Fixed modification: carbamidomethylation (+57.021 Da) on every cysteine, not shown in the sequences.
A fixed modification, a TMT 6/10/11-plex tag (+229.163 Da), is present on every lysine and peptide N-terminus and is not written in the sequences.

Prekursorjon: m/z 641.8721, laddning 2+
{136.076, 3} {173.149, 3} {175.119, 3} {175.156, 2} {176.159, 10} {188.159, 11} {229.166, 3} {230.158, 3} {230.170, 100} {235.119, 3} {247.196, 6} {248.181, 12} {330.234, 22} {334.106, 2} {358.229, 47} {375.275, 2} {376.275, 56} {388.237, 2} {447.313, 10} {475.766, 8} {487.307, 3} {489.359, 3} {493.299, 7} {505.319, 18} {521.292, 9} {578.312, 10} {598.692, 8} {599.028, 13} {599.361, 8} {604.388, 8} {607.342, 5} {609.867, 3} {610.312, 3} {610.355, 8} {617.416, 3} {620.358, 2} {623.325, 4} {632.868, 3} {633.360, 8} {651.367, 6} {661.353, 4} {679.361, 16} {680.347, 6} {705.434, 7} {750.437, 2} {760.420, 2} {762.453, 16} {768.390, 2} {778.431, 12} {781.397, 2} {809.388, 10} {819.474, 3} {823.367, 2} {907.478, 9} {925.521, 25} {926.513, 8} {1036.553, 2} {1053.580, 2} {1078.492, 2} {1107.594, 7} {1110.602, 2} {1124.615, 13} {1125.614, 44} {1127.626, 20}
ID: QYGTVEK (confidence 99%)
PTMs: only the fixed ones | Elemental formula: C52[13C]8H97N11[15N]2O17 | Theoretical neutral mass: 1281.7334 Da | Error: -3.0 ppm | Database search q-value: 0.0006 | From protein: Protein kinase C and casein kinase substrate in neurons protein 2 (PACSIN2, Q9UNF0)
Peak annotations: 136.08 = immonium Y | 230.17 = intact tag | 330.23 = a1 | 358.23 = b1 | 376.28 = y1 | 487.31 = y2-H2O | 493.30 = a2 | 505.32 = y2 | 521.29 = b2 | 578.31 = b3 | 604.39 = y3 | 632.87 = prec-H2O²⁺ | 633.36 = prec-NH3²⁺ | 651.37 = a4 | 661.35 = b4-H2O | 679.36 = b4 | 705.43 = y4 | 750.44 = a5 | 760.42 = b5-H2O | 762.45 = y5 | 778.43 = b5 | 907.48 = b6 | 925.52 = y6

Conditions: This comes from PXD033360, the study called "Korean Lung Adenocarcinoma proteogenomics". Taxonomy: Homo sapiens. The sample: material: lung tissue; clinical group: never-smoker lung adenocarcinoma without EGFR or ALK alteration; extract: tryptic peptides, high-pH reversed-phase fraction, global proteome; fraction: 15. The digest was prepared with trypsin. The spectra come from Q Exactive, and fragmentation was by HCD.